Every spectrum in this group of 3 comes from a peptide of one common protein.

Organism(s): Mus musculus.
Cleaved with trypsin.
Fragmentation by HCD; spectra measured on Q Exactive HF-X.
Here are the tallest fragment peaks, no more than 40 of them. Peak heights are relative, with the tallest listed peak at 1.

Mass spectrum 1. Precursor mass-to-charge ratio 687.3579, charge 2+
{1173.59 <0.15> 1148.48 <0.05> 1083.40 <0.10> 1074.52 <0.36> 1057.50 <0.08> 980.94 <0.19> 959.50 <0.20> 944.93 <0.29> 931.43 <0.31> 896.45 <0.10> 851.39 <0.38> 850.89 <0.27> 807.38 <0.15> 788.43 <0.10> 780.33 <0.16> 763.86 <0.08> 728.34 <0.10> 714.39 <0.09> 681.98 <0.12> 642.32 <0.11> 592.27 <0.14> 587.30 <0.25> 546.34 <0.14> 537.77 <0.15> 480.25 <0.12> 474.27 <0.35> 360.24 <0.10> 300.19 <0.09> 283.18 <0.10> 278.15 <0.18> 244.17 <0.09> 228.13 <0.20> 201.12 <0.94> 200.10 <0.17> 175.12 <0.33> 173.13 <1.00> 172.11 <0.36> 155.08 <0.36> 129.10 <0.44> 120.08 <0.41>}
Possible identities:
1. SLVDGNGEKPVMK (prob. 99%)
Fragment assignments:
mz,ion
129.10,y1-18
173.13,a2
201.12,b2
278.15,y2
300.19,b3
474.27,y4
480.25,y9^2
537.77,y10^2
587.30,y11^2
714.39,y6-17
788.43,y7
959.50,y9
1057.50,y10-17
1074.52,y10
1173.59,y11

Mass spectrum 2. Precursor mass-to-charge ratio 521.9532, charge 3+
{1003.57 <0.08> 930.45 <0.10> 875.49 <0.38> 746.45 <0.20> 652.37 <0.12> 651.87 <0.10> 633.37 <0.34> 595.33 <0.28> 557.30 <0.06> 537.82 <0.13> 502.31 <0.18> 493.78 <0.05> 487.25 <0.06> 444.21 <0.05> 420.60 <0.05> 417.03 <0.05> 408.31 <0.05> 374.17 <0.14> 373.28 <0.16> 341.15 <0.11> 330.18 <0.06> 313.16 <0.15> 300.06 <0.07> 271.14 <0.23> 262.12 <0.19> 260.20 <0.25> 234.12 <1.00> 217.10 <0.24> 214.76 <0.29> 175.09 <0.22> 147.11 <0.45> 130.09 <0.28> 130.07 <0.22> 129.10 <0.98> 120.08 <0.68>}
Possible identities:
1. NFLDAKELMELLK (prob. 99%)
Fragment assignments:
mz,ion
120.08,immonium F
129.10,y1-18
130.09,y1-17
147.11,y1
234.12,a2
260.20,y2
262.12,b2
373.28,y3
374.17,internal ELM
493.78,y8-17^2
537.82,y9^2
595.33,y10^2
633.37,y5
651.87,y11^2
652.37,y11^2+i
746.45,y6
875.49,y7
1003.57,y8

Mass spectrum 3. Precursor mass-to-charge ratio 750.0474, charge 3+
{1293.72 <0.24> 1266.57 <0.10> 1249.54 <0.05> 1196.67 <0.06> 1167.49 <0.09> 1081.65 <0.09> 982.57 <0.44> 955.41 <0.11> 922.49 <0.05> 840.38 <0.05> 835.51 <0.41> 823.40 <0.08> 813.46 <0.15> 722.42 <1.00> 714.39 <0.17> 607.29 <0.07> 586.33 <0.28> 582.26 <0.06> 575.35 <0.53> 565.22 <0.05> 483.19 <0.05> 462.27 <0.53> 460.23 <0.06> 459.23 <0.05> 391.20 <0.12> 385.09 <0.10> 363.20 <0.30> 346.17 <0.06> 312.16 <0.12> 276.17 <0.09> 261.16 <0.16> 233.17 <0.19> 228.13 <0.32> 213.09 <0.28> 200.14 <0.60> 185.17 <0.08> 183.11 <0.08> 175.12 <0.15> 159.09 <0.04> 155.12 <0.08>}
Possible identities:
1. NIYSFNTDPDVFLFLVSTR (prob. 99%)
Fragment assignments:
mz,ion
175.12,y1
200.14,a2
213.09,internal DP
228.13,b2
233.17,internal FL-28
261.16,internal FL
276.17,y2
312.16,internal PDV
346.17,y3-17
363.20,y3
391.20,b3
459.23,internal PDVF
460.23,b4-18
462.27,y4
575.35,y5
607.29,b5-18
722.42,y6
835.51,y7
840.38,b7
955.41,b8
982.57,y8
1081.65,y9
1167.49,b10
1196.67,y10
1249.54,b11-17
1266.57,b11
1293.72,y11

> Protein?
Lymphocyte-specific helicase (Hells, Q60848).

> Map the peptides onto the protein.
SLVDGNGEKPVMK (98-110), NIYSFNTDPDVFLFLVSTR (640-658), NFLDAKELMELLK (747-759).

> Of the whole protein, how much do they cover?
Covered residues: 45/821 (5%).